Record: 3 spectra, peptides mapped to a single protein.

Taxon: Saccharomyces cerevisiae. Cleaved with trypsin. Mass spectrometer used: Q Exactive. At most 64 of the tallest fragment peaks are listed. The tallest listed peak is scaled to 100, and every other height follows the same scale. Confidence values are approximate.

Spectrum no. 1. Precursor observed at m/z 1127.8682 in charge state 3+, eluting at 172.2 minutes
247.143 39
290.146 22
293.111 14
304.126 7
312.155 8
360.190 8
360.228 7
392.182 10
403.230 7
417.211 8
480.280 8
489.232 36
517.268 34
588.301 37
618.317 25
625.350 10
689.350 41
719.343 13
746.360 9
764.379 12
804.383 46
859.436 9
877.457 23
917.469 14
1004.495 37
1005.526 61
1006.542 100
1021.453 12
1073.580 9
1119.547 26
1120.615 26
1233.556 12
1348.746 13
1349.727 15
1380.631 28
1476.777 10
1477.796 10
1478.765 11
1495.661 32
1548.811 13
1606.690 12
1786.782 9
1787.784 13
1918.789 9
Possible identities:
1. YASIESLLPVYEVMYQDFNDSLDATNIDR	0.99
What each peak is: y2 (290.146) | YE internal (293.111) | b3-H2O (304.126) | PVY internal (360.190) | VYE internal (392.182) | y3 (403.230) | b4-H2O (417.211) | PVYE internal (489.232) | y4 (517.268) | PVYEV internal (588.301) | y5 (618.317) | y6 (689.350) | PVYEVM internal (719.343) | b7-H2O (746.360) | b7 (764.379) | y7 (804.383) | b8-H2O (859.436) | b8 (877.457) | y8 (917.469) | y9 (1004.495) | b10 (1073.580) | y10 (1119.547) | y11 (1233.556) | y12 (1380.631) | y13 (1495.661) | y14-NH3 (1606.690) | y15 (1786.782) | y15+i (1787.784)

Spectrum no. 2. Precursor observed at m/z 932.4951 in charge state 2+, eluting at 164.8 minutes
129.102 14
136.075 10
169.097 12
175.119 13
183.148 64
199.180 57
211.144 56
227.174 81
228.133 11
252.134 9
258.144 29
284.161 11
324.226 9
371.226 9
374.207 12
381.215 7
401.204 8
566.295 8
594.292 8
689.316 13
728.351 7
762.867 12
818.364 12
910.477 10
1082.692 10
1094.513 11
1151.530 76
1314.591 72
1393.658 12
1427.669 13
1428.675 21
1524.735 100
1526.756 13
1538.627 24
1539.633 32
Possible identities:
1. ILLPLYGYLETYYSR	0.99
What each peak is: immonium Y (136.075) | y1 (175.119) | LP-CO internal (183.148) | a2 (199.180) | LP internal (211.144) | b2 (227.174) | LLP internal (324.226) | PLY internal (374.207) | PLYGY internal (594.292) | y5 (689.316) | y12^2 (762.867) | y6 (818.364) | y8 (1094.513) | y9 (1151.530) | y10 (1314.591) | y11 (1427.669) | y11+i (1428.675) | y12 (1524.735)

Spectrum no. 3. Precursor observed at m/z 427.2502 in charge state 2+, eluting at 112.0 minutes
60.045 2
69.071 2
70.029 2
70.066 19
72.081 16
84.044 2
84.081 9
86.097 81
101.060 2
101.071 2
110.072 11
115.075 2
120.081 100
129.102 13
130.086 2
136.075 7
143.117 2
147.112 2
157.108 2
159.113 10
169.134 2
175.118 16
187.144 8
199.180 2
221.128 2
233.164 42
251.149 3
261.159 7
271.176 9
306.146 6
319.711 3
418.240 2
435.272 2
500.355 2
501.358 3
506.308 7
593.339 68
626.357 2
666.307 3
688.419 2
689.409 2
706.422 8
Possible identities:
1. FLSAFIR	0.99
What each peak is: immonium S (60.045) | immonium L/I (86.097) | immonium F (120.081) | y1-H2O (157.108) | y1 (175.118) | a2 (233.164) | b2 (261.159) | y2-NH3 (271.176) | SAF internal (306.146) | parent-H2O^2 (418.240) | y3 (435.272) | y4 (506.308) | y5 (593.339) | y6-H2O (688.419) | y6 (706.422)

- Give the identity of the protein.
  U3 small nucleolar RNA-associated protein 20 (UTP20, P35194).